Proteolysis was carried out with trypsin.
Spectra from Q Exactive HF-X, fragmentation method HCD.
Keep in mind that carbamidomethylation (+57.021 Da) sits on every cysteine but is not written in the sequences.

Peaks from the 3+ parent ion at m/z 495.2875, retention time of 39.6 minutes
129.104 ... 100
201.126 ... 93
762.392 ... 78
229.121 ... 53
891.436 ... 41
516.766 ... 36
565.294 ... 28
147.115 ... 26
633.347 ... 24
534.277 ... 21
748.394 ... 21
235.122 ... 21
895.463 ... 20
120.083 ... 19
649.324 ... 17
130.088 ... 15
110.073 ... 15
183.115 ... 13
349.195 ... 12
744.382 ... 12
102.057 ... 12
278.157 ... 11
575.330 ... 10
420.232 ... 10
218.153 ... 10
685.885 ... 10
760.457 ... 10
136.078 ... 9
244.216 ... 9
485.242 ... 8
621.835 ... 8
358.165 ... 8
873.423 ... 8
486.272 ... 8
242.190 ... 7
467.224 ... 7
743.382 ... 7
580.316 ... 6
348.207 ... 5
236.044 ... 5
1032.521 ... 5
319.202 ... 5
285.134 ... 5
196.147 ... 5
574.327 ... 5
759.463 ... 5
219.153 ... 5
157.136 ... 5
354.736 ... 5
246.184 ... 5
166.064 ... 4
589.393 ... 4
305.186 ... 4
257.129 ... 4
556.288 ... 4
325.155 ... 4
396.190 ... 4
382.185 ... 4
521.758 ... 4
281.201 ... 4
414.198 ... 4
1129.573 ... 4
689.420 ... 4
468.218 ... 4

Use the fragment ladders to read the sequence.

The neutral mass is 1482.841 Da for the 3+ precursor at m/z 495.2875.

Take water plus a proton (19.018) as the start and read the y series from the C-terminus:
y1 147.115: +128.097 = K
y2 218.153: +71.038 = A
y3 319.202: +101.049 = T
y ion 649.324: +330.122 = an unresolved gap
y ion 748.394: +99.070 = V
y ion 895.463: +147.069 = F
y ion 1032.521: +137.058 = H
y ion 1129.573: +97.052 = P
Delta (MH+ - last y): 354.27 = an unresolved gap

b series, read from the N-terminus, beginning at a proton (1.007):
b2 242.190: +241.183 = possibly K + L/I
b ion 589.393: +347.203 = an unresolved gap

Between the cleavages of b 242.190 and y 1129.573, by the precursor mass: 113.09 = L/I

These singly charged ions give only part of the sequence: <gap 241.183>LPHFV<gap 330.122>TAK. L is written for L/I.

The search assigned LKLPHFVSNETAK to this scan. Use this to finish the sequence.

- LK: calculated 241.179, observed 241.183
- SNE: calculated 330.118, observed 330.122
Its calculated mass is 1482.819 Da, and the precursor gives 1482.841.

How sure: very strong, 99%
Ion assignments:
| m/z | ion |
|---|---|
| 129.104 | y1-H2O |
| 201.126 | y2-NH3 |
| 516.766 | y9++ |
| 565.294 | y10++ |
| 147.115 | y1 |
| 748.394 | y7 |
| 895.463 | y8 |
| 120.083 | Imm-F |
| 649.324 | y6 |
| 130.088 | y1-NH3 |
| 110.073 | Imm-H |
| 102.057 | Imm-E |
| 218.153 | y2 |
| 685.885 | y12++ |
| 621.835 | y11++ |
| 242.190 | b2 |
| 348.207 | int. LPH |
| 1032.521 | y9 |
| 319.202 | y3 |
| 574.327 | b10-H2O++ |
| 589.393 | b5 |
| 556.288 | y10-H2O++ |
| 1129.573 | y10 |